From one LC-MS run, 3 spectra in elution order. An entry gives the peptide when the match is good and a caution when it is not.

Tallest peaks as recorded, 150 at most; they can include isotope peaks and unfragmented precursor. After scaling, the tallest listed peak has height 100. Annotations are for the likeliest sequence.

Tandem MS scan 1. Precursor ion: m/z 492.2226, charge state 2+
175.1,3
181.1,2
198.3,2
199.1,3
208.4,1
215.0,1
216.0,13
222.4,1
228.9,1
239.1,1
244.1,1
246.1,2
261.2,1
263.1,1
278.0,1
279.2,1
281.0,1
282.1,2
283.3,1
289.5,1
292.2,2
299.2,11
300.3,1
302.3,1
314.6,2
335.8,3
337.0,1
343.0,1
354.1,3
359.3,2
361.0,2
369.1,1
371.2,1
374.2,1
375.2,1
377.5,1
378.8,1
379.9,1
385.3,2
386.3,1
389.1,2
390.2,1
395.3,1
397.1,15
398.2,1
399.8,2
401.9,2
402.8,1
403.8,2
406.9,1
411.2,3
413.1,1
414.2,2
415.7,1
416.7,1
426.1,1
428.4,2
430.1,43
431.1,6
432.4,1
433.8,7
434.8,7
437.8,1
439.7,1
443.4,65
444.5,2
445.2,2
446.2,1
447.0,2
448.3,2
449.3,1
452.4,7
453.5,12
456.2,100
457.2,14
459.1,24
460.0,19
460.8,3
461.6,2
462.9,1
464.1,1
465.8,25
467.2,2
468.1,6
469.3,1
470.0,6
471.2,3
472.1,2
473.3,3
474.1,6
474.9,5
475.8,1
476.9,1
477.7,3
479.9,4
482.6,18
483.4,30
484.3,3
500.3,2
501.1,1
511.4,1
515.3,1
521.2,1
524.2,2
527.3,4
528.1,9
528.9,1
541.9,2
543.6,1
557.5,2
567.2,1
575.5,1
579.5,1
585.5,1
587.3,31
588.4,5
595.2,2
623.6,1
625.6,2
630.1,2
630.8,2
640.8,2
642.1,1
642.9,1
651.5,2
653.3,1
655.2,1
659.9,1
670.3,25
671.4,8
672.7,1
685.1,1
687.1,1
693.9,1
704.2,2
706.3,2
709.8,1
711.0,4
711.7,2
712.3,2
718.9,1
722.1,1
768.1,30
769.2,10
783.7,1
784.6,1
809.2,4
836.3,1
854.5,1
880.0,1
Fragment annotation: y4 at 456.2; parent-H3PO4 2+ at 443.4; b4-H3PO4 at 430.1; y5 at 587.3; parent-H2O 2+ at 483.4; y6-H3PO4 at 670.3; b3 at 397.1; y4 isotope at 457.2; b2 at 216.0; b3-H3PO4 at 299.2; b4 at 528.1; y6-H3PO4 isotope at 671.4; b4-H3PO4 isotope at 431.1; y5 isotope at 588.4; b5-H3PO4 at 527.3; b7 at 809.2; y1 at 175.1; b2-NH3 at 199.1; y3 at 359.3; b4 isotope at 528.9; b3 isotope at 398.2
Candidates: {"SQT(+79.97)MPALR": "85%"}
Precursor mass error: -0.1 ppm
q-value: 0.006
Taxon: Mus musculus

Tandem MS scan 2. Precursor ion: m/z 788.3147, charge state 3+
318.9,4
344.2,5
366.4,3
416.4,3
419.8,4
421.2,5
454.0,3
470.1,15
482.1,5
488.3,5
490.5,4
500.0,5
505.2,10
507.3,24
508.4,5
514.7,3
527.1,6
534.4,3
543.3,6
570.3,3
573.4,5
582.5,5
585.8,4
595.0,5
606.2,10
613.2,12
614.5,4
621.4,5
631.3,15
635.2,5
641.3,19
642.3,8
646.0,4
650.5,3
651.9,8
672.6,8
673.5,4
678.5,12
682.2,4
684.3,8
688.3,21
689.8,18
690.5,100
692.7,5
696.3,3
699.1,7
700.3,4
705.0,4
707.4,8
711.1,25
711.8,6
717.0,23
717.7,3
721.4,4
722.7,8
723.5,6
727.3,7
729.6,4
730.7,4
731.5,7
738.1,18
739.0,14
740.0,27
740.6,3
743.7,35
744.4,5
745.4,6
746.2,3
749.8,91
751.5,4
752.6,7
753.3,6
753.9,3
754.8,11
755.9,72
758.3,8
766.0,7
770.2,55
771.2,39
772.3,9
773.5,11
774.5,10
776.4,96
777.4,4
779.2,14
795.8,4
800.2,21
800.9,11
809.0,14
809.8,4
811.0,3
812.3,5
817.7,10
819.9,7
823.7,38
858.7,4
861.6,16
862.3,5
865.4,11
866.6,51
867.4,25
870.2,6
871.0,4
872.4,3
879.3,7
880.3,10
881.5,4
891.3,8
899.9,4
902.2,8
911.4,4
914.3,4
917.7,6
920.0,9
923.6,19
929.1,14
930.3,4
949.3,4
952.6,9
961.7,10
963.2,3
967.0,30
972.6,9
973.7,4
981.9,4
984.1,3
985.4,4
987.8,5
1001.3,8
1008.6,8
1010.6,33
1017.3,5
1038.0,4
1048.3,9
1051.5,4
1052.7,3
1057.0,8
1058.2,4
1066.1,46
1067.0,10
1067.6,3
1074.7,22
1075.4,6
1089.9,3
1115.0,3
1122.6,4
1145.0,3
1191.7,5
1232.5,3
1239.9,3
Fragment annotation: b13-H2O 2+ or y7-H2O at 776.4; parent-H3PO4 3+ at 755.9; y14 2+ at 866.6; y18-H2O 2+ at 1066.1; y13 2+ at 823.7; y17 2+ at 1010.6; y16 2+ at 967.0; y12 2+ at 740.0; y4 at 507.3; y15 2+ or b17-H3PO4 2+ at 923.6; b6 at 631.3; b16 2+ at 929.1; b6-H2O at 613.2; y5 at 606.2; y17-H3PO4 2+ at 961.7; y9 at 1048.3; b16-H2O 2+ at 920.0; b17 2+ at 972.6; y6 at 707.4; b12-H3PO4 2+ at 692.7; y4 isotope at 508.4; b3 at 344.2
Candidates: {"DVESSLSS(+79.97)C(+57.02)RNS(+79.97)SSTVSC(+57.02)LK": "25%", "DVESSLSS(+79.97)C(+57.02)RNSSS(+79.97)TVSC(+57.02)LK": "15%", "DVESSLS(+79.97)SC(+57.02)RNS(+79.97)SSTVSC(+57.02)LK": "15%", "DVESSLSS(+79.97)C(+57.02)RNSS(+79.97)STVSC(+57.02)LK": "10%"}

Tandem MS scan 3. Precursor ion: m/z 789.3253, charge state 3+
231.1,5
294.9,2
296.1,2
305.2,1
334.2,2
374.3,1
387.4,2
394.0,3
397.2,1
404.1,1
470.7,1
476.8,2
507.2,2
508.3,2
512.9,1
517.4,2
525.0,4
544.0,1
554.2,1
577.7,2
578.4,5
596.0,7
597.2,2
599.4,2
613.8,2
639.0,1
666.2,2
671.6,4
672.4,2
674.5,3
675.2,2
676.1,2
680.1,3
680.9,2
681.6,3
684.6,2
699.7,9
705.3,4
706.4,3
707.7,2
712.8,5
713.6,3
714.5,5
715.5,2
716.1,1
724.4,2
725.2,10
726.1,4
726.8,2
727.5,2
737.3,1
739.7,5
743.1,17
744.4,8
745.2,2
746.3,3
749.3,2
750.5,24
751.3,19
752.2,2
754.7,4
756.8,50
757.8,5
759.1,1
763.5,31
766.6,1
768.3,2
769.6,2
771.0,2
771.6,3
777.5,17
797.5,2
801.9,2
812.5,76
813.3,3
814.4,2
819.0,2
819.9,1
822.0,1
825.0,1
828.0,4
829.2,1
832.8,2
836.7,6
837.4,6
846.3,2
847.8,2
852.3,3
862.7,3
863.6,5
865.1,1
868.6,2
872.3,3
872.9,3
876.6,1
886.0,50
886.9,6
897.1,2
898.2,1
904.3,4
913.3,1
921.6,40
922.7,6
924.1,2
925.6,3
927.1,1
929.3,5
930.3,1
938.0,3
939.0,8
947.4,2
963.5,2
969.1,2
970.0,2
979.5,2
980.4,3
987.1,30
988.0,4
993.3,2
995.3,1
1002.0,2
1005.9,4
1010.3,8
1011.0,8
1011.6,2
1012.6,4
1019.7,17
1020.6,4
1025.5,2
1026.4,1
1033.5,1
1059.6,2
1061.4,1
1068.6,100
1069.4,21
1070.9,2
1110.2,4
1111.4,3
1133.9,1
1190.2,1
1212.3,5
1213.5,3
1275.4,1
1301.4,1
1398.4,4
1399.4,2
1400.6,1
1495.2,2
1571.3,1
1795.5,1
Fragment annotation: y18 2+ at 1068.6; y14 2+ at 812.5; parent-H3PO4 3+ at 756.8; y15 2+ at 886.0; y16 2+ at 921.6; y14-H3PO4 2+ or y13 2+ at 763.5; y17 2+ at 987.1; b6 at 743.1; y18-H3PO4 2+ at 1019.7; b6-H2O at 725.2; y12 2+ at 699.7; b2 at 231.1; b11 2+ at 671.6; b6-H2O isotope at 726.1; y12 at 1398.4; b15 2+ at 925.6; y17-H3PO4 2+ at 938.0; y10 2+ at 577.7; b14-H3PO4 2+ at 832.8; y9 at 1025.5; y12 isotope at 1399.4; y9 isotope at 1026.4
Candidates: {"TEYMAFPKPFES(+79.97)SS(+79.97)SLGAEK": "60%", "TEYMAFPKPFES(+79.97)SSS(+79.97)LGAEK": "25%", "TEYMAFPKPFES(+79.97)S(+79.97)SSLGAEK": "5%"}
Taxon: Mus musculus

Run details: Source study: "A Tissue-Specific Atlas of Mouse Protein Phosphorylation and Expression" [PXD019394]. Sample species: Mus musculus. Sample details: run type: fraction series; material: testis; extract: phosphopeptides, SCX-IMAC enrichment; fraction: 4. The digestion used trypsin. MS2 spectra: CID, acquired on LTQ Orbitrap. Fragment masses are of low resolution, good to about 0.5 m/z.